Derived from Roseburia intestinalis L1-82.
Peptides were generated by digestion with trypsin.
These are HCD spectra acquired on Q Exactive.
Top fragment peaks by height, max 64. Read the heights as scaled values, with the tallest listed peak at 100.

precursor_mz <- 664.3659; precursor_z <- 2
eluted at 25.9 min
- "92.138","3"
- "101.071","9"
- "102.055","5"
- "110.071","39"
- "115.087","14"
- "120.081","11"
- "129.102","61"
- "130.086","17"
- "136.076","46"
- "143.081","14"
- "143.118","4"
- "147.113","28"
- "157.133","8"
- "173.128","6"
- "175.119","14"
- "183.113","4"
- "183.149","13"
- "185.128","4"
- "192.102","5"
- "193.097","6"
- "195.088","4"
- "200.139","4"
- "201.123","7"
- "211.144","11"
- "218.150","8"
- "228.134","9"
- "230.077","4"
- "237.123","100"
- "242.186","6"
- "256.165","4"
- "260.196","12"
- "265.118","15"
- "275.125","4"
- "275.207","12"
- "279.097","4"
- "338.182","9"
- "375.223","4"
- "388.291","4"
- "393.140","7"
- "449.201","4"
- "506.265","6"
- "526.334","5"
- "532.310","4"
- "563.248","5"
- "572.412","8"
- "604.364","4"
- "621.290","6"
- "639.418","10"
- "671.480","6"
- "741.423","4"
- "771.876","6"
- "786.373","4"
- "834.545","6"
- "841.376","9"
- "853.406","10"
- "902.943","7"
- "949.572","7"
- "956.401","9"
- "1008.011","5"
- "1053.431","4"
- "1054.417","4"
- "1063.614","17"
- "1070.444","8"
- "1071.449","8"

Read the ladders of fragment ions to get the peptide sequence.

Precursor m/z = 664.3659, charge = 2+, neutral mass = 1326.717 Da.

y ladder as read from the C-terminus, with water plus a proton (19.018) as the base:
y1 147.113: +128.095 = K
y2 275.207: +128.094 = K
y3 388.291: +113.084 = L/I
y5 572.412: +184.121 = a gap that fits A + L/I (order open)
y6 671.480: +99.068 = V
y7 834.545: +163.065 = Y
y8 949.572: +115.027 = D
y9 1063.614: +114.042 = N
Gap between the last y ion and the whole peptide (MH+): 264.11 = a gap that fits T + Y (order open)

That gives [gap 264.11]NDYV[gap 184.121]LKK; these steps do not settle the rest. L = Leu or Ile.

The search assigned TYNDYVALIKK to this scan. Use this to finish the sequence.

264.11 Da is TY, whose residues add up to 264.111.
184.121 Da is AL, whose residues add up to 184.121.
Calculated mass 1326.718 Da; observed 1326.717 Da.

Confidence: confident
Peak identities:
y(1)-H2O	129.10
y(1)-NH3	130.09
imm Y	136.08
y(1)	147.11
a(2)	237.12
b(2)	265.12
y(2)	275.21
y(3)	388.29
int YND	393.14
int DYVA	449.20
y(9)^2+	532.31
y(5)	572.41
y(6)	671.48
y(7)	834.55
y(8)	949.57
y(9)	1063.61